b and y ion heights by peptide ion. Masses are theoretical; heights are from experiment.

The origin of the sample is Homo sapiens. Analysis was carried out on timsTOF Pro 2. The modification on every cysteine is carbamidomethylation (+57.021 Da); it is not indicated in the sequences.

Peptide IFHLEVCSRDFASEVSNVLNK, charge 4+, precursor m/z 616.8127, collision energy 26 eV
-----
(674.38,999) = y6
(587.35,284) = y5
(337.70,237) = y6(2+)
(473.31,235) = y4
(895.93,232) = b15(2+)
(451.75,213) = y8(2+)
(781.87,201) = b13(2+)
(294.18,188) = y5(2+)
(629.31,171) = b10(2+)
(902.49,166) = y8
(738.36,165) = b12(2+)
(989.53,165) = y9
(846.40,161) = b14(2+)
(702.84,156) = b11(2+)
(773.45,156) = y7
(261.16,155) = y2
(996.47,143) = b17(2+)
(511.30,133) = b4
(398.22,97) = b3
(739.41,97) = b6
(374.24,87) = y3
(640.35,77) = b5
(1046.00,72) = b18(2+)
(1142.58,37) = b9
-----

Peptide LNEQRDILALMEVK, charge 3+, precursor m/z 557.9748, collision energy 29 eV
-----
(527.29,999) = b9(2+)
(722.90,977) = y12(2+)
(779.92,786) = y13(2+)
(246.18,752) = y2
(435.23,752) = b7(2+)
(228.13,645) = b2
(756.36,600) = b6
(378.69,589) = b6(2+)
(982.53,500) = b8
(690.39,438) = y6
(506.26,432) = y4
(375.22,387) = y3
(594.34,376) = y10(2+)
(803.47,354) = y7
(619.35,286) = y5
(916.55,270) = y8
(869.45,258) = b7
(1166.65,241) = b10
(658.37,101) = y11(2+)
-----

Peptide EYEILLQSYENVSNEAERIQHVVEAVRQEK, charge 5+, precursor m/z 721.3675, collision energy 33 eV
-----
(1061.55,999) = y18(2+)
(535.24,959) = b4
(293.11,877) = b2
(422.16,853) = b3
(976.50,820) = b8
(958.53,779) = y8
(889.47,747) = b7
(648.32,723) = b5
(597.83,650) = y10(2+)
(961.02,625) = y16(2+)
(1018.04,512) = y17(2+)
(1057.60,512) = y9
(1194.66,390) = y10
(761.41,309) = b6
(730.42,252) = y6
-----

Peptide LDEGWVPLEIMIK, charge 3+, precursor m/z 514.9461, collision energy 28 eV
-----
(422.25,999) = y7(2+)
(746.45,841) = y6
(601.26,632) = b5
(843.50,588) = y7
(391.24,582) = y3
(358.16,557) = b3
(504.32,512) = y4
(942.57,411) = y8
(633.36,379) = y5
(797.38,379) = b7
(910.47,373) = b8
(415.18,278) = b4
-----

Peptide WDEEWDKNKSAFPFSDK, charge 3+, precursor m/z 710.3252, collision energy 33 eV
-----
(971.94,999) = y16(2+)
(349.17,923) = y3
(768.84,694) = b12(2+)
(914.43,680) = y15(2+)
(991.93,666) = b16(2+)
(849.91,645) = y14(2+)
(785.39,618) = y13(2+)
(616.27,611) = b9(2+)
(1026.53,576) = y9
(634.84,486) = y11(2+)
(898.43,472) = y8
(740.36,416) = y6
(593.29,284) = y5
(989.40,243) = b7
(811.40,208) = y7
-----

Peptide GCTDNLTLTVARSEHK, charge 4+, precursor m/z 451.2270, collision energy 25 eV
-----
(464.25,999) = y8(2+)
(413.73,871) = y7(2+)
(520.80,839) = y9(2+)
(656.35,815) = y5
(727.38,799) = y6
(571.32,743) = y10(2+)
(627.86,735) = y11(2+)
(548.18,687) = b5
(927.50,591) = y8
(661.26,512) = b6
(1040.58,464) = y9
(826.45,400) = y7
(695.34,280) = b13(2+)
-----

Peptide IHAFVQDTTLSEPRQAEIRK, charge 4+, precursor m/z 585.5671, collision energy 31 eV
-----
(499.30,999) = y8(2+)
(822.44,883) = y14(2+)
(663.88,852) = y11(2+)
(764.93,593) = y13(2+)
(251.15,423) = b2
(811.41,418) = b7
(607.34,387) = y10(2+)
(616.38,361) = y5
(714.40,358) = y12(2+)
(469.26,336) = b4
(322.19,308) = b3
(348.70,291) = b6(2+)
(568.32,262) = b5
(912.46,257) = b8
(696.38,245) = b6
(416.30,220) = y3
(936.00,209) = y16(2+)
(563.80,206) = b10(2+)
(744.44,198) = y6
(563.82,172) = y9(2+)
(507.26,166) = b9(2+)
(545.34,37) = y4
-----

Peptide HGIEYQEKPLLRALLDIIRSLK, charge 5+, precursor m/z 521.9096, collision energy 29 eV
-----
(503.33,999) = y4
(729.50,775) = y6
(437.21,686) = b4
(616.41,686) = y5
(957.61,679) = y8
(875.08,619) = y15(2+)
(600.28,612) = b5
(308.17,591) = b3
(985.47,435) = b8
(857.38,313) = b7
(728.34,272) = b6
(844.53,272) = y7
(571.37,265) = y10(2+)
(811.03,265) = y14(2+)
-----

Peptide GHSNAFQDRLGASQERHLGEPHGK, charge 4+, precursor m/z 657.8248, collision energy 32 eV
-----
(438.25,999) = y4
(808.42,906) = y15(2+)
(467.20,767) = b5
(735.35,713) = b14(2+)
(1031.50,658) = b19(2+)
(624.31,635) = y6
(282.12,604) = b3
(742.33,395) = b7
(874.45,333) = y8
-----

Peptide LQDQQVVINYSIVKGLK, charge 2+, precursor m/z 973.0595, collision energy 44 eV
-----
(924.51,999) = b8
(1021.60,764) = y9
(712.36,749) = b6
(907.56,741) = y8
(811.43,674) = b7
(613.29,431) = b5
(744.50,431) = y7
(357.18,386) = b3
(1288.65,386) = b11
(1460.88,363) = y13
(485.24,356) = b4
(1134.69,348) = y10
(1332.82,280) = y12
(1233.76,144) = y11
-----

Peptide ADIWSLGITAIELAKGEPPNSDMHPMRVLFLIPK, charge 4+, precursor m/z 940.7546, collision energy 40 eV
-----
(996.53,999) = y17(2+)
(573.27,923) = b5
(300.16,831) = b3
(1089.56,798) = y19(2+)
(743.37,764) = b7
(686.35,672) = b6
(1402.25,613) = y25(2+)
(856.46,546) = b8
(244.17,537) = y2
(486.23,537) = b4
-----

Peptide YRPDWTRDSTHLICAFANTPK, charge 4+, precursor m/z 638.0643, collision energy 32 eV
-----
(459.26,999) = y4
(764.87,819) = b12(2+)
(975.48,490) = b7
(908.43,443) = y8
(708.33,395) = b11(2+)
(532.25,389) = b4
(748.40,359) = y7
(821.41,335) = b13(2+)
(901.43,269) = b14(2+)
-----

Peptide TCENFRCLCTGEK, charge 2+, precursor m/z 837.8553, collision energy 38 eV
-----
(276.16,999) = y2
(1528.60,841) = b12
(594.26,824) = y5
(808.34,774) = b6
(333.18,708) = y3
(1081.46,691) = b8
(1241.49,441) = b9
(434.22,433) = y4
(1399.56,425) = b11
-----

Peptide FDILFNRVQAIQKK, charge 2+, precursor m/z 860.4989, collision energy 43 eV
-----
(376.19,999) = b3
(489.27,999) = b4
(587.39,882) = y5
(1204.65,873) = b10
(1445.79,863) = b12
(1005.55,689) = b8
(814.51,630) = y7
(275.21,572) = y2
(403.27,136) = y3
(1317.73,87) = b11
-----